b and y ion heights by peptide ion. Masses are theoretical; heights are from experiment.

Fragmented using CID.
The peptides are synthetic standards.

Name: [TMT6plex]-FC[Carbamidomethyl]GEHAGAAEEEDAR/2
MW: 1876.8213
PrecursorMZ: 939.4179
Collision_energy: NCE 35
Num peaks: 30
361.1830 12 y3
377.2386 4 b1
509.7254 4 y10++
530.2476 10 b8++
537.2693 3 b2
565.7662 6 b9++
594.2907 17 b3
619.2682 19 y5
630.2875 14 b10++
723.3333 34 b4
748.3108 15 y6
751.3022 7 y14++
816.8435 3 b13++
819.3479 28 y7
852.3621 19 b14++
860.3922 56 b5
890.3850 82 y8
947.4065 9 y9
1018.4436 22 y10
1059.4879 15 b8
1130.5250 11 b9
1155.5026 21 y11
1259.5676 15 b10
1284.5450 5 y12
1341.5665 13 y13
1388.6102 9 b11
1501.5972 7 y14
1517.6528 14 b12
1632.6798 100 b13
1703.7169 10 b14

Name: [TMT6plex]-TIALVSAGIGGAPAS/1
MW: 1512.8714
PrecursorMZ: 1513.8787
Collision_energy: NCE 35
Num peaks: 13
444.3019 3 b2
515.3391 11 b3
628.4232 23 b4
727.4915 36 b5
814.5236 17 b6
885.5607 13 b7
942.5822 44 b8
1055.6663 52 b9
1112.6876 19 b10
1169.7091 34 b11
1240.7462 100 b12
1337.7991 1 b13
1408.8362 11 b14

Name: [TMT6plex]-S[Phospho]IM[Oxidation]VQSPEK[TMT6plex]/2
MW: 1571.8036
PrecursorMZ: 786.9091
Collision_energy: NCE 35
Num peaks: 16
376.2757 53 y1
397.1686 18 b1
505.3183 8 y2
510.2526 3 b2
602.3711 100 y3
657.2880 16 b3
689.4031 89 y4
756.3564 70 b4
817.4617 40 y5
884.4150 39 b5
916.5301 36 y6
971.4470 6 b6
1063.5656 19 y7
1068.4998 1 b7
1176.6495 21 y8
1197.5424 20 b8

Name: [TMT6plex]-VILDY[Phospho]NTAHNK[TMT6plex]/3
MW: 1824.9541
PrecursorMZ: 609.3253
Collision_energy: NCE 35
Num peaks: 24
188.6415 1 y1++
314.1924 61 y3++
329.2386 13 b1
349.7110 18 y4++
376.2757 42 y1
400.2348 13 y5++
442.3227 19 b2
490.3187 100 y2
555.4067 51 b3
578.7711 81 y7++
627.3776 62 y3
636.2846 5 y8++
668.8286 29 b9++
670.4337 68 b4
692.8266 27 y9++
698.4147 15 y4
725.8501 15 b10++
749.3687 16 y10++
799.4623 12 y5
913.4634 10 b5
1027.5062 12 b6
1128.5540 6 b7
1156.5349 3 y7
1199.5911 16 b8

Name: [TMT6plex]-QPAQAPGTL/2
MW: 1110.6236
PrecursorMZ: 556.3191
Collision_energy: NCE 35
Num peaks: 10
233.1496 1 y2
358.2288 7 b1
387.2238 78 y4
458.2609 12 y5
526.3187 4 b3
586.3195 2 y6
654.3773 15 b4
725.4144 100 b5
754.4094 8 y8
879.4886 1 b7

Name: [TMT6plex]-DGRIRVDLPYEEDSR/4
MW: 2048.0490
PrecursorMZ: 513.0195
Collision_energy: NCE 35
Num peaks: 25
175.1190 1 y1
262.1510 21 y2
345.1971 11 b1
347.8716 33 b7+++
377.1779 2 y3
385.5663 5 b8+++
417.9172 12 b9+++
448.1932 2 y7++
463.7903 1 b6++
472.2717 5 b10+++
497.9195 3 y12+++
504.7353 2 y8++
521.3038 7 b7++
558.3197 6 b3
568.9603 28 y14+++
577.8458 6 b8++
596.6424 100 b13+++
625.6530 2 b14+++
635.2631 6 y5
689.8335 1 y11++
707.9039 3 b10++
772.4252 1 b11++
798.3264 2 y6
895.3792 3 y7
1008.4633 3 y8

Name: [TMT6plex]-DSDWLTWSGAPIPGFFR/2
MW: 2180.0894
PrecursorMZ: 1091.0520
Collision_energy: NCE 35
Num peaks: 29
345.1971 10 b1
432.2292 6 b2
469.2558 1 y3
526.2772 2 y4
547.2561 100 b3
623.3300 62 y5
733.3354 35 b4
736.4141 2 y6
817.9276 10 y14++
833.4669 59 y7
846.4195 41 b5
904.5040 19 y8
918.9570 4 y16++
947.4672 27 b6
961.5254 39 y9
1048.5575 55 y10
1133.5465 15 b7
1220.5785 17 b8
1234.6367 42 y11
1277.6000 14 b9
1335.6844 57 y12
1348.6371 49 b10
1445.6898 5 b11
1448.7686 25 y13
1558.7739 35 b12
1634.8478 74 y14
1749.8748 5 y15
1836.9067 13 y16
1859.9166 1 b15

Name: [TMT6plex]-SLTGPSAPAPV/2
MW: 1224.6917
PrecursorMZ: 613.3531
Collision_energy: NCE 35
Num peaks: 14
215.1390 48 y2
286.1761 1 y3
383.2289 62 y4
430.2863 2 b2
454.2660 12 y5
531.3340 4 b3
541.2980 1 y6
588.3555 3 b4
638.3508 2 y7
695.3723 3 y8
772.4402 12 b6
796.4199 2 y9
843.4774 100 b7
1011.5672 79 b9

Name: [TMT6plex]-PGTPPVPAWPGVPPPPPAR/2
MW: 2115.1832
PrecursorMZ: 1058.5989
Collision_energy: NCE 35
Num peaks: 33
384.2444 6 b2
440.2616 3 y4
444.2585 1 y9++
485.2921 37 b3
537.3143 10 y5
585.8246 1 y11++
634.3671 8 y6
679.3976 3 b5
731.4199 100 y7
767.9301 1 y15++
778.4661 35 b6
816.4565 47 y16++
830.4883 3 y8
866.9803 1 y17++
875.5188 1 b7
887.5098 3 y9
946.5559 11 b8
984.5625 43 y10
1132.6353 23 b9
1170.6418 6 y11
1229.6880 1 b10
1241.6790 2 y12
1286.7095 6 b11
1338.7317 65 y13
1385.7778 62 b12
1437.8002 4 y14
1482.8307 1 b13
1534.8529 11 y15
1579.8834 1 b14
1631.9056 73 y16
1732.9534 3 y17
1789.9749 2 y18
1942.0789 1 b18

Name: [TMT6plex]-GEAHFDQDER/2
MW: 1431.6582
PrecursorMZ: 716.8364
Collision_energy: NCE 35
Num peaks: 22
287.1917 7 b1
304.1616 64 y2
386.2030 1 b5++
416.2343 15 b2
443.7165 3 b6++
487.2714 10 b3
507.7458 2 b7++
547.2471 44 y4
565.2592 12 b8++
573.7441 1 y9++
624.3303 14 b4
629.7805 8 b9++
662.2740 7 y5
771.3987 6 b5
809.3424 6 y6
886.4257 85 b6
946.4013 16 y7
1014.4843 4 b7
1017.4385 13 y8
1129.5111 100 b8
1146.4811 1 y9
1258.5537 11 b9